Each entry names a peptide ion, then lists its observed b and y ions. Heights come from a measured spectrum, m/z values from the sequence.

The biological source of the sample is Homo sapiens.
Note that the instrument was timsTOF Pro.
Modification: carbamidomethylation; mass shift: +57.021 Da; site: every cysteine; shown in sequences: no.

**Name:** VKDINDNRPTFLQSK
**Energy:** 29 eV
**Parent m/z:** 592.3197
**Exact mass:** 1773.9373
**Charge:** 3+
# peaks
#1 mass_to_charge = 362.203, y = 1000, ann = y3
#2 mass_to_charge = 545.804, y = 737, ann = y9^2
#3 mass_to_charge = 577.302, y = 533, ann = b10^2
#4 mass_to_charge = 660.339, y = 591, ann = y11^2
#5 mass_to_charge = 707.378, y = 774, ann = b12^2
#6 mass_to_charge = 716.881, y = 941, ann = y12^2
#7 mass_to_charge = 774.394, y = 963, ann = y13^2
#8 mass_to_charge = 820.456, y = 774, ann = y7
#9 mass_to_charge = 838.442, y = 861, ann = y14^2

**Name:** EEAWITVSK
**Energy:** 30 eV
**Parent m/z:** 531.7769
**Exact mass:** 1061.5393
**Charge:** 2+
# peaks
#1 mass_to_charge = 434.261, y = 1000, ann = y4
#2 mass_to_charge = 547.345, y = 364, ann = y5
#3 mass_to_charge = 733.424, y = 418, ann = y6
#4 mass_to_charge = 804.461, y = 773, ann = y7
#5 mass_to_charge = 933.504, y = 382, ann = y8

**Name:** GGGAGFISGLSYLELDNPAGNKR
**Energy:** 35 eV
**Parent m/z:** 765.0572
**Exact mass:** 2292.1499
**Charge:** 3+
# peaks
#1 mass_to_charge = 447.199, y = 506, ann = b6
#2 mass_to_charge = 474.278, y = 454, ann = y4
#3 mass_to_charge = 560.283, y = 645, ann = b7
#4 mass_to_charge = 613.828, y = 599, ann = y11^2
#5 mass_to_charge = 642.368, y = 901, ann = y6
#6 mass_to_charge = 647.315, y = 263, ann = b8
#7 mass_to_charge = 756.411, y = 480, ann = y7
#8 mass_to_charge = 795.418, y = 980, ann = y14^2
#9 mass_to_charge = 817.420, y = 869, ann = b10
#10 mass_to_charge = 823.928, y = 612, ann = y15^2
#11 mass_to_charge = 867.444, y = 717, ann = y16^2
#12 mass_to_charge = 871.438, y = 1000, ann = y8
#13 mass_to_charge = 923.987, y = 540, ann = y17^2
#14 mass_to_charge = 984.522, y = 401, ann = y9
#15 mass_to_charge = 997.521, y = 428, ann = y18^2
#16 mass_to_charge = 1026.031, y = 631, ann = y19^2
#17 mass_to_charge = 1113.565, y = 158, ann = y10
#18 mass_to_charge = 1226.649, y = 526, ann = y11
#19 mass_to_charge = 1476.744, y = 257, ann = y13

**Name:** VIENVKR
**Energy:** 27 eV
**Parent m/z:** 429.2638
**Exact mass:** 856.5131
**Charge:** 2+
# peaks
#1 mass_to_charge = 303.214, y = 187, ann = y2
#2 mass_to_charge = 342.202, y = 258, ann = b3
#3 mass_to_charge = 456.245, y = 244, ann = b4
#4 mass_to_charge = 516.325, y = 475, ann = y4
#5 mass_to_charge = 645.368, y = 1000, ann = y5
#6 mass_to_charge = 758.452, y = 311, ann = y6

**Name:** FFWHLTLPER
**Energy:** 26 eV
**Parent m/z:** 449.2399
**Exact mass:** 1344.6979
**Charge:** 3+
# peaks
#1 mass_to_charge = 401.214, y = 732, ann = y3
#2 mass_to_charge = 433.248, y = 690, ann = y7^2
#3 mass_to_charge = 514.298, y = 331, ann = y4
#4 mass_to_charge = 526.288, y = 556, ann = y8^2
#5 mass_to_charge = 599.822, y = 620, ann = y9^2
#6 mass_to_charge = 615.346, y = 817, ann = y5
#7 mass_to_charge = 618.282, y = 1000, ann = b4
#8 mass_to_charge = 728.430, y = 472, ann = y6
#9 mass_to_charge = 731.366, y = 549, ann = b5
#10 mass_to_charge = 832.414, y = 563, ann = b6
#11 mass_to_charge = 865.489, y = 416, ann = y7
#12 mass_to_charge = 1051.568, y = 331, ann = y8

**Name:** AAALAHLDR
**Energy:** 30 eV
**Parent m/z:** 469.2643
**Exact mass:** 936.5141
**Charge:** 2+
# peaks
#1 mass_to_charge = 214.119, y = 115, ann = b3
#2 mass_to_charge = 290.146, y = 131, ann = y2
#3 mass_to_charge = 327.203, y = 48, ann = b4
#4 mass_to_charge = 398.240, y = 71, ann = b5
#5 mass_to_charge = 403.230, y = 146, ann = y3
#6 mass_to_charge = 535.299, y = 33, ann = b6
#7 mass_to_charge = 540.289, y = 962, ann = y4
#8 mass_to_charge = 611.326, y = 1000, ann = y5
#9 mass_to_charge = 724.410, y = 575, ann = y6
#10 mass_to_charge = 763.410, y = 44, ann = b8
#11 mass_to_charge = 795.447, y = 426, ann = y7
#12 mass_to_charge = 866.484, y = 84, ann = y8

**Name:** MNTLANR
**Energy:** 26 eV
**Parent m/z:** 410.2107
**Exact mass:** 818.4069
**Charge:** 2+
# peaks
#1 mass_to_charge = 246.091, y = 532, ann = b2
#2 mass_to_charge = 360.199, y = 281, ann = y3
#3 mass_to_charge = 473.283, y = 669, ann = y4
#4 mass_to_charge = 531.260, y = 863, ann = b5
#5 mass_to_charge = 574.331, y = 1000, ann = y5
#6 mass_to_charge = 688.374, y = 468, ann = y6